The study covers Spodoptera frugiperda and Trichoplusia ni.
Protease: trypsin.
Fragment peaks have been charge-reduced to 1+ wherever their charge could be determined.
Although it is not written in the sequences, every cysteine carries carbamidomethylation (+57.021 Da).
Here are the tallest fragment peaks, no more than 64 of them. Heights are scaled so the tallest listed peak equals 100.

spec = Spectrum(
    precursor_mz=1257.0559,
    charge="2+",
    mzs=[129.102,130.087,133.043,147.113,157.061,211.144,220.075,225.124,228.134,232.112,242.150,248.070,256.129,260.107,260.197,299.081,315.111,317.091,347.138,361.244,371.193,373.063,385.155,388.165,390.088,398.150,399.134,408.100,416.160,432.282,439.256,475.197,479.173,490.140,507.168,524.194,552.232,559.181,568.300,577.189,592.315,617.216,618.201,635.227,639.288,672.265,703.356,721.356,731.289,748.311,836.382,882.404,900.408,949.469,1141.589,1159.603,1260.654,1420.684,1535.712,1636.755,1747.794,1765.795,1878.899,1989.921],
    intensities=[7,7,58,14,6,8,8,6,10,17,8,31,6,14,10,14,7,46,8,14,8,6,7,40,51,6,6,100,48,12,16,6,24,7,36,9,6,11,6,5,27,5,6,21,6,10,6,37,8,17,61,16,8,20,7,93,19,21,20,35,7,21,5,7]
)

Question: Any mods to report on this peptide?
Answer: No, none to report.

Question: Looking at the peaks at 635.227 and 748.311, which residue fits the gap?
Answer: With a residue mass of 113.084, leucine or isoleucine (L/I) matches the gap of 113.084.

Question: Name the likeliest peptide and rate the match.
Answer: CSCVQLETDCTPLIDECATIK (confidence 99%)

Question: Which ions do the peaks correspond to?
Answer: {"129.10": "y1-H2O", "130.09": "y1-NH3", "133.04": "a1", "147.11": "y1", "211.14": "PL internal", "220.08": "a2", "228.13": "VQ internal", "232.11": "CV-CO internal", "242.15": "QL internal", "248.07": "b2", "260.11": "CV internal", "260.20": "y2", "347.14": "SCV internal", "361.24": "y3", "371.19": "QLE internal", "388.17": "CVQ internal", "390.09": "b3-H2O", "408.10": "b3", "432.28": "y4", "439.26": "PLID internal", "475.20": "SCVQ internal", "479.17": "a4", "507.17": "b4", "568.30": "PLIDE internal", "592.32": "y5", "617.22": "b5-H2O", "618.20": "b5-NH3", "635.23": "b5", "721.36": "y6", "731.29": "b6-NH3", "748.31": "b6", "836.38": "y7", "949.47": "y8", "1141.59": "y10-H2O", "1159.60": "y10", "1260.65": "y11", "1420.68": "y12", "1535.71": "y13", "1636.76": "y14", "1747.79": "y15-H2O", "1765.80": "y15", "1878.90": "y16", "1989.92": "y17-NH3"}

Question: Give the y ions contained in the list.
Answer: y1, y2, y3, y4, y5, y6, y7, y8, y10, y11, y12, y13, y14, y15 and y16.

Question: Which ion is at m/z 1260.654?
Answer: m/z 1260.654: y11, the last 11 residues (TPLIDECATIK), charge 1+.

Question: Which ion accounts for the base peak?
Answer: The peak at m/z 408.100 is the ion b3, which here means the first 3 residues (CSC), charge 1+.

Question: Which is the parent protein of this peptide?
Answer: Hemolin (LOC118275461, A0A9R0EXC1, Spodoptera frugiperda), residues 2786 to 2806 (shared; other genes: 1).